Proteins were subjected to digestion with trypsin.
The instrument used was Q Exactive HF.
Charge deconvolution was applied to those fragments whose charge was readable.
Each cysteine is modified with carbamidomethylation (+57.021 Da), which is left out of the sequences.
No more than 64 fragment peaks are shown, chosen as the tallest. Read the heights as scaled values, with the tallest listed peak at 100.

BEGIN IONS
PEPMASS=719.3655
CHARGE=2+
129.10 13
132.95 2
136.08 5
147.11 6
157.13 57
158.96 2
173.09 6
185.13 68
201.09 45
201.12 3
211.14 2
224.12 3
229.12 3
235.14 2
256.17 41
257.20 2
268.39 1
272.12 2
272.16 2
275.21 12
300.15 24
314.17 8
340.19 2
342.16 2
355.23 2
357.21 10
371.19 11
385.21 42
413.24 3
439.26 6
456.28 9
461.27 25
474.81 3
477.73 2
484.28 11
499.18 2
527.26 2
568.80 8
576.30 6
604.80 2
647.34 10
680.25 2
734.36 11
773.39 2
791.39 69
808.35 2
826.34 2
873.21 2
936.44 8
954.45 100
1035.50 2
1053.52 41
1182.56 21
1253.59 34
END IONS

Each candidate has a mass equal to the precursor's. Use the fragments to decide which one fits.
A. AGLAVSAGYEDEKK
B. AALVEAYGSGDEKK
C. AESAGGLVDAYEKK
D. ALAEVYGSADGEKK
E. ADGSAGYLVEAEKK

D, that is, ALAEVYGSADGEKK.

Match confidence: 99%
Marked peaks: 147.11 [y(1)]; 275.21 [y(2)]; 461.27 [y(4)]; 576.30 [y(5)]; 734.36 [y(7)]; 954.45 [y(9)]; 477.73 [y(9)(2+)]; 1053.52 [y(10)]; 527.26 [y(10)(2+)]; 1182.56 [y(11)]; 1253.59 [y(12)]; 185.13 [b(2)]; 256.17 [b(3)]; 385.21 [b(4)]; 484.28 [b(5)]; 647.34 [b(6)]; 791.39 [b(8)]; 129.10 [y(1)-18]; 257.20 [y(2)-18]; 936.44 [y(9)-18]; 1035.50 [y(10)-18]; 773.39 [b(8)-18]; 157.13 [a(2)]; 357.21 [a(4)]; 456.28 [a(5)]; 173.09 [internal AE-28]; 201.09 [internal AE]; 201.12 [internal EV-28]; 229.12 [internal EV]; 300.15 [internal AEV]; 314.17 [internal LAE]; 413.24 [internal LAEV]; 136.08 [immonium Y]